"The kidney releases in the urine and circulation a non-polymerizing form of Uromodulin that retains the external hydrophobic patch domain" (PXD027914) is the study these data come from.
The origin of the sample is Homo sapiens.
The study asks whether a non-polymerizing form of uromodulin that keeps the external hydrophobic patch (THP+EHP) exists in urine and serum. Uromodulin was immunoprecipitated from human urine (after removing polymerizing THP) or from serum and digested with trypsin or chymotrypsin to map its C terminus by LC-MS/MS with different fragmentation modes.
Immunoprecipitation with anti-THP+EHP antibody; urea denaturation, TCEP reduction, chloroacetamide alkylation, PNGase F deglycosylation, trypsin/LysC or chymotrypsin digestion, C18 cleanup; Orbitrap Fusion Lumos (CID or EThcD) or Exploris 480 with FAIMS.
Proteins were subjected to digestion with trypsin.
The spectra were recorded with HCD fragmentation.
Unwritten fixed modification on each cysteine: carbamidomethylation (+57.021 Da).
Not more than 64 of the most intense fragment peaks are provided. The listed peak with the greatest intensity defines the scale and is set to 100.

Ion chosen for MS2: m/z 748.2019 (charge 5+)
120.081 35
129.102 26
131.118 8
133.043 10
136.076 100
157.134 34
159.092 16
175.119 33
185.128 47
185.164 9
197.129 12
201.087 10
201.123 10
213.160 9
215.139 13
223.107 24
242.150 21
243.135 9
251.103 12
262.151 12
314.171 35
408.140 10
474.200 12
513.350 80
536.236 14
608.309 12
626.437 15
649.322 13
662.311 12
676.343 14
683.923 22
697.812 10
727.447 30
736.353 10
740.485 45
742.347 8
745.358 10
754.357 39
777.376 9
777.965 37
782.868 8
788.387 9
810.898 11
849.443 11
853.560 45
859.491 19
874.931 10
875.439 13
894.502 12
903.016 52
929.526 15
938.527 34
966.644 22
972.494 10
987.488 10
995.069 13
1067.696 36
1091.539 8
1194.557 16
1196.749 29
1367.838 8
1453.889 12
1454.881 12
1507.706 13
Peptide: IAELCANSIKDYELQLASYTSGLETLLNIPIKR - confident, 99%
Molecular formula: C166H274N42O53S; Precursor mass error: -0.7 ppm; Observed mass: 3735.973 Da
Peak identities: 133.04 C(cam) immonium, 136.08 Y immonium, 157.13 a2+, 175.12 y1+, 185.13 b2+, 197.13 internal TL-H2O, 201.09 internal AE, 201.12 internal SI, 215.14 internal TL, 223.11 internal SY-CO, 242.15 internal LQ, 243.14 internal EL, 251.10 internal SY, 314.17 b3+, 408.14 internal DYE, 474.20 internal AELC, 513.35 y4+, 536.24 internal KDYE, 608.31 b11++, 626.44 y5+, 683.92 y12++, 727.45 y13++, 740.49 y6+, 745.36 b13-H2O++, 754.36 b13++, 777.97 y14++, 810.90 b14++, 853.56 y7+, 859.49 y15++, 874.93 b15++, 875.44 b15++ iso1, 894.50 y16-NH3++, 903.02 y16++, 929.53 y17-H2O++, 938.53 y17++, 966.64 y8+, 972.49 b9+, 995.07 y18++, 1067.70 y9+, 1196.75 y10+, 1453.89 y13+, 1454.88 y13+ iso1, 1507.71 b13+